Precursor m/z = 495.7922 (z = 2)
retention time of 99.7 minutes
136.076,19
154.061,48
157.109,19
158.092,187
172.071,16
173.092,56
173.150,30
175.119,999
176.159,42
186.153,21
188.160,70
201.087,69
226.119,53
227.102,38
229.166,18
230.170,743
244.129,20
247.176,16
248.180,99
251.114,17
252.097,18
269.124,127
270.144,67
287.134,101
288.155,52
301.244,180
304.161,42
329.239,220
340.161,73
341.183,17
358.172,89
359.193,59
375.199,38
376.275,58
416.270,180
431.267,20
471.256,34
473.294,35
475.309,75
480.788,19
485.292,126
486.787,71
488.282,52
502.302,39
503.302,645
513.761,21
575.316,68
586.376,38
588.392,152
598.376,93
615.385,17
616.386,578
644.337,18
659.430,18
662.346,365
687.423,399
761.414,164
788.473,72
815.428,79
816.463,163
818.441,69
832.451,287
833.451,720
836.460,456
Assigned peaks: y1-18 at 157.109 | y1-17 at 158.092 | internal AE-28 at 173.092 | y1 at 175.119 | internal AE at 201.087 | intact tag at 230.170 | internal SSL-18 at 270.144 | y2-17 at 287.134 | internal SSL at 288.155 | a1 at 301.244 | y2 at 304.161 | b1 at 329.239 | y3-17 at 358.172 | internal SSLA at 359.193 | y3 at 375.199 | b2 at 416.270 | y4-17 at 471.256 | a3 at 475.309 | b3-18 at 485.292 | precursor-18^2+ at 486.787 | y4 at 488.282 | b3 at 503.302 | y5 at 575.316 | a4 at 588.392 | b4-18 at 598.376 | b4 at 616.386 | y6-18 at 644.337 | a5 at 659.430 | y6 at 662.346 | b5 at 687.423 | a6 at 788.473 | b6 at 816.463
Sequence: (tmt)-VSSLAER (0.99)
Chemical formula: C39[13C]4H76N11[15N]O14
Calculated mass: 989.5708 Da
Error: -1.0 ppm
Precursor neutral mass: 989.570 Da

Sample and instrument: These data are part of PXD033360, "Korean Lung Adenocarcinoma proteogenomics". Sample: Homo sapiens. Cryo-pulverized tissue lysed in 8 M urea, reduced, alkylated, LysC/trypsin digested, TMT 10-plex labelled, high-pH reversed-phase fractionated (24 fractions), nanoLC C18 50 cm, 180 min gradient, Q Exactive DDA HCD. Recorded for this sample: material: lung tissue; clinical group: never-smoker lung adenocarcinoma without EGFR or ALK alteration; extract: tryptic peptides, high-pH reversed-phase fraction, global proteome; fraction: 13. Digestion of the proteins employed trypsin. Measured on Q Exactive (HCD).